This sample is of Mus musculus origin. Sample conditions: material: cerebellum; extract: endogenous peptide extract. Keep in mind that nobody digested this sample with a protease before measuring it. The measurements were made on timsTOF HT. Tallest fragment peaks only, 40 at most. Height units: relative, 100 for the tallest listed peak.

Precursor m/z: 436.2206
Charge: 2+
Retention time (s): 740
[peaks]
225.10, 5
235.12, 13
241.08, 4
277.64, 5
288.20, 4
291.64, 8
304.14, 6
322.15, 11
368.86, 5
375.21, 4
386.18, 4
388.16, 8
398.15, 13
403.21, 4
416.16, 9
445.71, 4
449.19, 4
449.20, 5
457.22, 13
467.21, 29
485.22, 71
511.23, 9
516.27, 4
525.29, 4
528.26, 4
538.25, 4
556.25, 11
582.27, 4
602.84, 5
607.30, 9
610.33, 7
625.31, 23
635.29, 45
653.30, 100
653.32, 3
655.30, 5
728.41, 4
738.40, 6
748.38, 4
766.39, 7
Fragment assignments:
235.12: b2
322.15: b3
485.22: b4
582.27: b5
291.64: b5(2+)
653.30: b6
766.39: b7
304.14: b3-18
467.21: b4-18
635.29: b6-18
748.38: b7-18
625.31: a6
738.40: a7
225.10: internal HS
388.16: internal HSY
Match: PHSYPALS 95%
Modified residues: none | Calculated monoisotopic mass: 870.4236 Da | Precursor error: +3.5 ppm | Matched intensity: 70% | Protein: Fructose-bisphosphate aldolase C (Aldoc, P05063) | Organism: Mus musculus | Order not shown by the fragments: P1-H2